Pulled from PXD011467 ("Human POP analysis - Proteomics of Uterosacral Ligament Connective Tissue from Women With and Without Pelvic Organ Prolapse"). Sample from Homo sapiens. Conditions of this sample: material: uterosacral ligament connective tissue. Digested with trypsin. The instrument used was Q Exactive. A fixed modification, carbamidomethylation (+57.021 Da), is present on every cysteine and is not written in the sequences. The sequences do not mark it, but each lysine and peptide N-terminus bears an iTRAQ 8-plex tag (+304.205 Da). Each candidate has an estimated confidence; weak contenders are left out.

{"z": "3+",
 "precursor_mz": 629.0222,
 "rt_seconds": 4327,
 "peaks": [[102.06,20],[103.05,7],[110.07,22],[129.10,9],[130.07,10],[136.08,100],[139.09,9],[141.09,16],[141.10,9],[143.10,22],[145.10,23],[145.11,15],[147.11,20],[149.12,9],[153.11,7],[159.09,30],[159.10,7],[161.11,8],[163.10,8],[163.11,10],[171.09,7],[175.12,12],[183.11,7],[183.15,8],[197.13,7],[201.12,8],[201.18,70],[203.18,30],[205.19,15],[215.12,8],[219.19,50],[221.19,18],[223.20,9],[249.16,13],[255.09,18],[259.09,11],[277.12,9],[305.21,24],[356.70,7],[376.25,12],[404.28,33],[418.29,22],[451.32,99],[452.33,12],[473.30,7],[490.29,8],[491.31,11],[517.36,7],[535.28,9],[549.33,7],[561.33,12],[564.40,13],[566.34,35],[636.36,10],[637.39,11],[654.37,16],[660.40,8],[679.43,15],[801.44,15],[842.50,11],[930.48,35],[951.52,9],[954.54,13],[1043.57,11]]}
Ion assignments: 451.32 (y1+ +K), 566.34 (y2+ +D), 679.43 (y3+ +L), 842.50 (y4+ +Y), 404.28 (b1+ +V), 491.31 (b2+ +S), 654.37 (b3+ +Y), 801.44 (b4+ +F), 930.48 (b5+ +E), 1043.57 (b6+ +I), 473.30 (b2-H2O+), 636.36 (b3-H2O+), 102.06 (imm(E)), 136.08 (imm(Y)), 305.21 (whole tag)
Interpretation: VSYFEIYLDK
Probability correct: 99%
PTMs: only the fixed ones; Formula: C76[13C]14H137N17[15N]2O24; Monoisotopic mass: 1884.0494 Da; Precursor error: -2.5 ppm; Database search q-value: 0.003; Measured neutral mass: 1884.045 Da